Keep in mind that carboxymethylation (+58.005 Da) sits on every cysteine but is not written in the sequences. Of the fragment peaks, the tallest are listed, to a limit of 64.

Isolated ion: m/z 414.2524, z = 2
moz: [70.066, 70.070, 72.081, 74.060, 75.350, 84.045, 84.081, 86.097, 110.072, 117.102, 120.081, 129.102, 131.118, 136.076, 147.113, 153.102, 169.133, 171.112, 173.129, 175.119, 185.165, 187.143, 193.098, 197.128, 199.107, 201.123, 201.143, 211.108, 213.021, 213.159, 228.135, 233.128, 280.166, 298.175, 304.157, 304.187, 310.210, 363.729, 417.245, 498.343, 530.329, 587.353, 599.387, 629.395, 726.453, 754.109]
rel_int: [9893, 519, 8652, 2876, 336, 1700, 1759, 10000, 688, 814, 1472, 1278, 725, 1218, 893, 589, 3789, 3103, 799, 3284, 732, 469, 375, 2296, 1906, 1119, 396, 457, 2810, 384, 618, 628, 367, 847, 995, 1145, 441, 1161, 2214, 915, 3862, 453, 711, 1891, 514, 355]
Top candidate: TPVLLER (firm)
Chemical formula: C37H66N10O11
Intensity explained: 73%
Backbone bonds with an ion: 5 of 6
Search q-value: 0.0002
Protein: G protein-coupled receptor 158 (GPR158, F7HR18)
Organism: Callithrix jacchus
Order not shown by the fragments: L5-E6
Ions assigned:
  175.119 y1 +R
  417.245 y3 +LE
  530.329 y4 +L
  629.395 y5 +V
  726.453 y6 +P
  363.729 y6²⁺
  199.107 b2 +TP
  298.175 b3 +V
  280.166 b3-H2O
  74.060 a1
  171.112 a2
  169.133 int. PV-CO
  185.165 int. VL-CO
  197.128 int. PV
  213.159 int. VL
  310.210 int. PVL
  70.066 Imm-P
  72.081 Imm-V
  84.045 Imm-E-H2O
  86.097 Imm-L/I

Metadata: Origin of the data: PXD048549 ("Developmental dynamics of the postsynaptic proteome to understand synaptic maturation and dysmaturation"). Species in the dataset: Callithrix jacchus and Mus musculus. The study tracks how the protein composition of the postsynaptic density changes during brain development in mice (2 to 12 weeks) and common marmosets (0 to 24 months) using label-free proteomics of purified postsynaptic density fractions. This dataset holds a single marmoset brain run, so it supports no within-dataset comparison. Protease for the digest: trypsin. The instrument in this experiment was Q Exactive HF-X; ions were fragmented by HCD.